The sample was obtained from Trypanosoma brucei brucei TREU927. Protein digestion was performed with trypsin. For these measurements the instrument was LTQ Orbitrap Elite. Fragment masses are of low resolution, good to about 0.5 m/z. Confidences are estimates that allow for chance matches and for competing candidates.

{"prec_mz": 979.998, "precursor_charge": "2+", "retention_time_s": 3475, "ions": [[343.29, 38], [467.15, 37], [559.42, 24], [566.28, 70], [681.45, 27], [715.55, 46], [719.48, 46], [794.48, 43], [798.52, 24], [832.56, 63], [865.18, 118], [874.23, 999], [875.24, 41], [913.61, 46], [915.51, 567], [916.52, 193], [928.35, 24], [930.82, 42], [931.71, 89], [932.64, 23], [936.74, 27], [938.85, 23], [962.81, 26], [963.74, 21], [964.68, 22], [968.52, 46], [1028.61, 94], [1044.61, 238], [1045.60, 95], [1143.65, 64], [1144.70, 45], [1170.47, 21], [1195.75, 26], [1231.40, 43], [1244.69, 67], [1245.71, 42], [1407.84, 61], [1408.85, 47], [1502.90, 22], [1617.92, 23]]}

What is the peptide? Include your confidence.
VIPELYTDIPQMTDPAR, confident

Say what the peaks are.
| m/z | ion |
|---|---|
| 343.29 | y3 |
| 559.42 | y5 |
| 715.55 | b6 |
| 798.52 | b7-H2O |
| 865.18 | y15-H2O²⁺ |
| 874.23 | y15²⁺ |
| 913.61 | b8-H2O |
| 915.51 | y8 |
| 916.52 | y8 iso1 |
| 931.71 | b8 |
| 932.64 | b8 iso1 |
| 1028.61 | y9 |
| 1044.61 | b9 |
| 1045.60 | b9 iso1 |
| 1143.65 | y10 |
| 1144.70 | y10 iso1 |
| 1244.69 | y11 |
| 1245.71 | y11 iso1 |
| 1407.84 | y12 |
| 1408.85 | y12 iso1 |
| 1502.90 | y13-H2O |

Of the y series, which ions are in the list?
y3, y5, y8, y9, y10, y11, y12 and y15.

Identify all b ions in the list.
b6, b8 and b9.